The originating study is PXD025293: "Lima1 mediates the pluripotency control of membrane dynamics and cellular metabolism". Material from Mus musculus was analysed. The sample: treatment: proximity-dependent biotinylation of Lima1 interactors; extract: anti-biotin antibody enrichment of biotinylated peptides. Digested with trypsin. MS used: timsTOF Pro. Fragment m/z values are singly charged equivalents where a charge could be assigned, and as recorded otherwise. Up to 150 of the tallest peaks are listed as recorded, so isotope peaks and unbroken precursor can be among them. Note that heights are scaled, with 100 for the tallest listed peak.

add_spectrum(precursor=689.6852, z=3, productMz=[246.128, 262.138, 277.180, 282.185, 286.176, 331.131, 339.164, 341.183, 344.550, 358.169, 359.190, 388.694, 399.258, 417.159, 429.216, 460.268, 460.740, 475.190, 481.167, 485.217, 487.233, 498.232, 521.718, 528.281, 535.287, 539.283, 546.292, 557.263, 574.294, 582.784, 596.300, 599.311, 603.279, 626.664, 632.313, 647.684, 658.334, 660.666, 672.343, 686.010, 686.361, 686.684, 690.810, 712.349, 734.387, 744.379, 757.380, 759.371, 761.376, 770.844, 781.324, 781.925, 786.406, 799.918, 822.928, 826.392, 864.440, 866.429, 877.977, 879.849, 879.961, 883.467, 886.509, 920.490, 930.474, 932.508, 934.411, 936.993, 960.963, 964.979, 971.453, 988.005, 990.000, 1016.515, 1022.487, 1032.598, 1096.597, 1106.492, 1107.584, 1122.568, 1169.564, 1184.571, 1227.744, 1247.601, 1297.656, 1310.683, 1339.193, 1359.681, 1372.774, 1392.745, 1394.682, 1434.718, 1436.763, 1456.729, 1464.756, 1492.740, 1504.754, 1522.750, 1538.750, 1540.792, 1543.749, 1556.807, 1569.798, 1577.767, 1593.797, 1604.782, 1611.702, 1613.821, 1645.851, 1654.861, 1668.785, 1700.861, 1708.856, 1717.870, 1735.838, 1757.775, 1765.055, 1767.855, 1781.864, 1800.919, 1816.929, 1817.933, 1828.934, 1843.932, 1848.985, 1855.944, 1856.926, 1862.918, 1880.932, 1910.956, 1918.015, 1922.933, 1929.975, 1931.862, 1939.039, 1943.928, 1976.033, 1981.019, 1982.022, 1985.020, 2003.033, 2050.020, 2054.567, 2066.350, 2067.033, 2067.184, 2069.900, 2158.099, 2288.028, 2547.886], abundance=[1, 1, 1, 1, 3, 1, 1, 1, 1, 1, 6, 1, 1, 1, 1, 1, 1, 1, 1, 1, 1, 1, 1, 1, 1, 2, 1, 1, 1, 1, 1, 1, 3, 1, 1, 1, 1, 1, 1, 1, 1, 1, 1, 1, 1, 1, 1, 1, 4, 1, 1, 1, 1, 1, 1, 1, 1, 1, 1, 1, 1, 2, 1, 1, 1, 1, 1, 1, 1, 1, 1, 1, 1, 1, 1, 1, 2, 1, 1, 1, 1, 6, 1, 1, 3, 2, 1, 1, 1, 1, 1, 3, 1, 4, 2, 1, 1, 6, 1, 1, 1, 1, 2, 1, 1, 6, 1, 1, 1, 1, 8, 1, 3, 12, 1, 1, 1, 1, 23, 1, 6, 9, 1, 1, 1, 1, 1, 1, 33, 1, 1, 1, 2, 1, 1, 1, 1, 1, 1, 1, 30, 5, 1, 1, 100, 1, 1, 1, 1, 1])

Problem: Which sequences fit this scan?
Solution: SVVLM[Oxidation]SHLGRPDGVPM[Oxidation]PDK (prob. 99%)

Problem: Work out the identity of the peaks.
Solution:
y2: 262.138
b3: 286.176
y3-H2O: 341.183
y3: 359.190
b4: 399.258
LM[Oxidation]SH internal: 485.217
b5-H2O: 528.281
y5-CH4SO: 539.283
b5: 546.292
y5: 603.279
y7: 759.371
y14++: 761.376
y15-NH3++: 826.392
b8: 883.467
b18++: 960.963
y9: 971.453
b10-CH4SO: 1032.598
b10: 1096.597
y11: 1184.571
y12: 1297.656
y13: 1434.718
a14: 1436.763
b14: 1464.756
y15-CH4SO: 1604.782
y15: 1668.785
b16: 1708.856
y16-CH4SO: 1717.870
y16: 1781.864
y17-CH4SO: 1816.929
y17-CH4SO iso1: 1817.933
b18-CH4SO: 1856.926
y17-H2O: 1862.918
y17: 1880.932
parent: 2067.033

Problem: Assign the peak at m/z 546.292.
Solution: Peak m/z 546.292 -> b5: the first 5 residues (SVVLM), charge 1+.

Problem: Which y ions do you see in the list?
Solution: y2, y3, y5, y7, y9, y11, y12, y13, y14, y15, y16 and y17.

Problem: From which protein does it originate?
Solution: Phosphoglycerate kinase 1 (Pgk1, P09411), residues 57 to 75.